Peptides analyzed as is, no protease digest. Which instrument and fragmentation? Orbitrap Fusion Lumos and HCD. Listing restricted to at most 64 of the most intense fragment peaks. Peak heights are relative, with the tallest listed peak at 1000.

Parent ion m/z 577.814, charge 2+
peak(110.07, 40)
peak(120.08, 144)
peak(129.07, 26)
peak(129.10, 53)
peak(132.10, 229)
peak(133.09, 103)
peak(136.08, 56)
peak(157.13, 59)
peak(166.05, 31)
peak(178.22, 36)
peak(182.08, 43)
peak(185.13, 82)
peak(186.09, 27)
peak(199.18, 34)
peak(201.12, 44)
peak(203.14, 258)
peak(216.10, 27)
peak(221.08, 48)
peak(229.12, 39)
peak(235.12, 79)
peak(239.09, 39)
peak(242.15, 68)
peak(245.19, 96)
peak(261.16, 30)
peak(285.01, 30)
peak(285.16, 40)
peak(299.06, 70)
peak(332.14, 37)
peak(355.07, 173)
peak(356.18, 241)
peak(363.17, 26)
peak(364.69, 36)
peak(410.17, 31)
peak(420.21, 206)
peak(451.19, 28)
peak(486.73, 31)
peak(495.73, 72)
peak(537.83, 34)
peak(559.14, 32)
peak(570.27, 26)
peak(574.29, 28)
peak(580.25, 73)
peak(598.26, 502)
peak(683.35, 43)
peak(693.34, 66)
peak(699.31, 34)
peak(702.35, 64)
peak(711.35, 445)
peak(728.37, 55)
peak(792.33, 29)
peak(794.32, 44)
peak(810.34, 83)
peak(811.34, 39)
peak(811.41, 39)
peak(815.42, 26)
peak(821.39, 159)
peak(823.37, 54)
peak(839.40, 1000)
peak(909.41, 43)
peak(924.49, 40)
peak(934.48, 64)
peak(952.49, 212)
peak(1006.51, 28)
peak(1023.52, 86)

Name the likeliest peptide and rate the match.
HPDTFIQLAL, firm, 99%

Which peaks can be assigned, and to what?
110.07 Imm-H
120.08 Imm-F
132.10 y1
185.13 y2-H2O
203.14 y2
235.12 b2
242.15 int IQ
261.16 int FI
332.14 b3-H2O
356.18 b6^2+
420.21 b7^2+
451.19 b4
570.27 a5
574.29 int PDTFI
580.25 b5-H2O
598.26 b5
693.34 b6-H2O
702.35 int PDTFIQ
711.35 b6
811.41 a7
821.39 b7-H2O
839.40 b7
924.49 a8
934.48 b8-H2O
952.49 b8
1023.52 b9

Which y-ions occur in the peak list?
y1 and y2.

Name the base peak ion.
The m/z 839.40 peak is b7, meaning the first 7 residues (HPDTFIQ), charge 1+.